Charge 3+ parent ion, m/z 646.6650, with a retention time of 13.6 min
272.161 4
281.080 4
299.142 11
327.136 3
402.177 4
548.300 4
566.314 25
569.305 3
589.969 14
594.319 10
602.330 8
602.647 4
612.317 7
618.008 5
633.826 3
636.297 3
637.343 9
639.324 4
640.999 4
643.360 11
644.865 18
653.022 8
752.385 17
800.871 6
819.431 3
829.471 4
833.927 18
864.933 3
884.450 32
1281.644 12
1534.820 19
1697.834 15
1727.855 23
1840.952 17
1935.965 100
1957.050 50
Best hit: AVTYTEHAKRKTVTAM[Oxidation]D - strong, 90%
Formula: C82H136N24O28S
Precursor mass error: +2.8 ppm
Intensity explained: 24%
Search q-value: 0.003
Precursor neutral mass: 1936.973 Da
Residues whose order the peaks leave open: A1-V2, T5-E6, H7-K11, T12-A15, M16-D17
Annotated peaks: y2 at 281.080 | y11++ at 637.343 | y13++ at 752.385 | y14++ at 833.927 | y15++ at 884.450 | y15+++ at 589.969 | b3 at 272.161 | b11++ at 643.360 | b15++ at 829.471 | parent-NH3+++ at 640.999

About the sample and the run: Source species: Camelus dromedarius. Sample details: run type: fraction series; material: supraoptic nucleus; setting: summer; extract: aqueous 2,5-dihydroxybenzoic acid extract, C18 HPLC fraction. The peptides were measured without protease digestion. The instrument used was impact HD.